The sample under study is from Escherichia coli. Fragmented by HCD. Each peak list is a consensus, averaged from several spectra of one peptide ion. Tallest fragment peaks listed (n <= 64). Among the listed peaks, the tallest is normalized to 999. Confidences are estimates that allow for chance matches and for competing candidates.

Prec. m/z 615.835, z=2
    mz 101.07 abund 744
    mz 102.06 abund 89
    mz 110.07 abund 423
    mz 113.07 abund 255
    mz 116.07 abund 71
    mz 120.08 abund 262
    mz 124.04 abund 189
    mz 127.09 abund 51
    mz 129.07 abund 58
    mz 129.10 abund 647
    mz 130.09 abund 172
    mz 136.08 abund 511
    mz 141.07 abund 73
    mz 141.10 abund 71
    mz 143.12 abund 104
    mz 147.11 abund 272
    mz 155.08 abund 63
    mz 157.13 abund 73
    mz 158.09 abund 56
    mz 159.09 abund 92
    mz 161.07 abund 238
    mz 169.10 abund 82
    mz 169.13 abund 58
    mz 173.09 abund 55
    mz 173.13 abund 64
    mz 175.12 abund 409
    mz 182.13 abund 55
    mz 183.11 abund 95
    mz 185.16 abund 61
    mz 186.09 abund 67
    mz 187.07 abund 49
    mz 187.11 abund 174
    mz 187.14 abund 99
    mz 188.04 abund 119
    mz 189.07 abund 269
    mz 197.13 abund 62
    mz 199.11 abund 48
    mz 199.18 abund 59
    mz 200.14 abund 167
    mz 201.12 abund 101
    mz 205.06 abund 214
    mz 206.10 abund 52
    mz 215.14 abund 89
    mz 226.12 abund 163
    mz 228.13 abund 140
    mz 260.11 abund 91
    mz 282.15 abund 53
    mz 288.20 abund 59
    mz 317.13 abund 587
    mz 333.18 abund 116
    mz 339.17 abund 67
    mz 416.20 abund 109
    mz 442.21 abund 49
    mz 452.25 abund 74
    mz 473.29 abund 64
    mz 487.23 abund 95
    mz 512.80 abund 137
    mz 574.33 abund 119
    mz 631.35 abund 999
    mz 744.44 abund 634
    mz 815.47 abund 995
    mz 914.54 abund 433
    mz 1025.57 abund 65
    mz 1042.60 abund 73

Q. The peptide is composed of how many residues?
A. A total of 12 residues.

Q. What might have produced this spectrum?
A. GMQVALGTNAIR
ID confidence: 99%

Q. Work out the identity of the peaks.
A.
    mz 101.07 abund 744 immonium Q
    mz 102.06 abund 89 n/a
    mz 110.07 abund 423 n/a
    mz 113.07 abund 255 n/a
    mz 116.07 abund 71 n/a
    mz 120.08 abund 262 n/a
    mz 124.04 abund 189 n/a
    mz 127.09 abund 51 n/a
    mz 129.07 abund 58 n/a
    mz 129.10 abund 647 n/a
    mz 130.09 abund 172 n/a
    mz 136.08 abund 511 n/a
    mz 141.07 abund 73 n/a
    mz 141.10 abund 71 n/a
    mz 143.12 abund 104 n/a
    mz 147.11 abund 272 n/a
    mz 155.08 abund 63 n/a
    mz 157.13 abund 73 n/a
    mz 158.09 abund 56 y1-17
    mz 159.09 abund 92 n/a
    mz 161.07 abund 238 a2
    mz 169.10 abund 82 n/a
    mz 169.13 abund 58 n/a
    mz 173.09 abund 55 n/a
    mz 173.13 abund 64 n/a
    mz 175.12 abund 409 y1
    mz 182.13 abund 55 n/a
    mz 183.11 abund 95 n/a
    mz 185.16 abund 61 n/a
    mz 186.09 abund 67 NA internal
    mz 187.07 abund 49 n/a
    mz 187.11 abund 174 n/a
    mz 187.14 abund 99 n/a
    mz 188.04 abund 119 n/a
    mz 189.07 abund 269 b2
    mz 197.13 abund 62 n/a
    mz 199.11 abund 48 n/a
    mz 199.18 abund 59 n/a
    mz 200.14 abund 167 QV-28 internal
    mz 201.12 abund 101 n/a
    mz 205.06 abund 214 n/a
    mz 206.10 abund 52 n/a
    mz 215.14 abund 89 n/a
    mz 226.12 abund 163 n/a
    mz 228.13 abund 140 QV internal
    mz 260.11 abund 91 MQ internal
    mz 282.15 abund 53 n/a
    mz 288.20 abund 59 y2
    mz 317.13 abund 587 b3
    mz 333.18 abund 116 n/a
    mz 339.17 abund 67 n/a
    mz 416.20 abund 109 b4
    mz 442.21 abund 49 n/a
    mz 452.25 abund 74 n/a
    mz 473.29 abund 64 y4
    mz 487.23 abund 95 b5
    mz 512.80 abund 137 y10-18^2+
    mz 574.33 abund 119 y5
    mz 631.35 abund 999 y6
    mz 744.44 abund 634 y7
    mz 815.47 abund 995 y8
    mz 914.54 abund 433 y9
    mz 1025.57 abund 65 y10-17
    mz 1042.60 abund 73 y10

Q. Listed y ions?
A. y1, y2, y4, y5, y6, y7, y8, y9 and y10.

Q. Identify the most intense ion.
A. The peak at m/z 631.35 comes from y6, that is, the last 6 residues (GTNAIR), charge 1+.

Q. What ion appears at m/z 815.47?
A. The peak at m/z 815.47 belongs to y8, i.e. the last 8 residues (ALGTNAIR), charge 1+.